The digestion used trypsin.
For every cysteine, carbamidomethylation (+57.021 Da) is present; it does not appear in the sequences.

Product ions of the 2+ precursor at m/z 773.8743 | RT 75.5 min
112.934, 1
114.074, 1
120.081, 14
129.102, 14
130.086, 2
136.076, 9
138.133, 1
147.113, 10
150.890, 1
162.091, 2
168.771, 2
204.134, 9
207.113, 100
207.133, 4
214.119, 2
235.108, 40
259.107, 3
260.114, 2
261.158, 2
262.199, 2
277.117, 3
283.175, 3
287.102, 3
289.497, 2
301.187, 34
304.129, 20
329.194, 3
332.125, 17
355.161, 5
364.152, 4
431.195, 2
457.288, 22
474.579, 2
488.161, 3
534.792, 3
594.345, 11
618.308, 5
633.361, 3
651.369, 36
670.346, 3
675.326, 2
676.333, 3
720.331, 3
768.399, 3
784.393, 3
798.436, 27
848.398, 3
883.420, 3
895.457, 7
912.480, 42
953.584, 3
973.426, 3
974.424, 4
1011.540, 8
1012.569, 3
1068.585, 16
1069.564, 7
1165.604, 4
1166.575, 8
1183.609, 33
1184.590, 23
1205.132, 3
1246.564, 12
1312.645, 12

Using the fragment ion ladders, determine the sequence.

The precursor at m/z 773.8743, charge 2+, has a neutral mass of 1545.734 Da.

The y series goes from the C-terminus, and its starting value is water plus a proton (19.018):
y1 147.113: +128.095 = K
y2 204.134: +57.021 = G
y3 301.187: +97.053 = P
y4 457.288: +156.101 = R
y5 594.345: +137.057 = H
y6 651.369: +57.024 = G
y7 798.436: +147.067 = F
y8 912.480: +114.044 = N
y9 1011.540: +99.060 = V
y? 1312.645: +301.105 = a gap consistent with D + W
MH+ minus the last y ion: 234.10 = a gap consistent with A + Y, or F + S, or H + P

The b ladder begins at 1.007 (a proton) and is read from the N-terminus:
b2 235.108: +234.101 = a gap consistent with A + Y, or F + S, or H + P
b3 364.152: +129.044 = E
b? 1246.564: +882.412 = a stretch of undetermined residues
Difference between MH+ less water and the last b ion: 282.17 = a stretch of undetermined residues

Across the two ladders, b 364.152 to the complement of y 1011.540: 172.06 = a gap consistent with D + G

Partial sequence: [234.101 Da]E[172.06 Da]VNFGHRPGK.

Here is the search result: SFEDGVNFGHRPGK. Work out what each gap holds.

- SF: calculated 234.100, observed 234.101
- DG: calculated 172.048, observed 172.06
Total: 1545.732 Da calculated, 1545.734 Da from the precursor.

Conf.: secure, 99%
Peak assignments:
m/z 120.081: Imm-F
m/z 129.102: y1-H2O
m/z 130.086: y1-NH3
m/z 147.113: y1
m/z 204.134: y2
m/z 207.113: a2
m/z 214.119: internal-VN
m/z 235.108: b2
m/z 259.107: internal-FE-H2O
m/z 277.117: internal-FE
m/z 283.175: y3-H2O
m/z 301.187: y3
m/z 364.152: b3
m/z 457.288: y4
m/z 534.792: y10^2
m/z 594.345: y5
m/z 651.369: y6
m/z 798.436: y7
m/z 895.457: y8-NH3
m/z 912.480: y8
m/z 1011.540: y9
m/z 1068.585: y10
m/z 1166.575: y11-NH3
m/z 1183.609: y11
m/z 1246.564: b11
m/z 1312.645: y12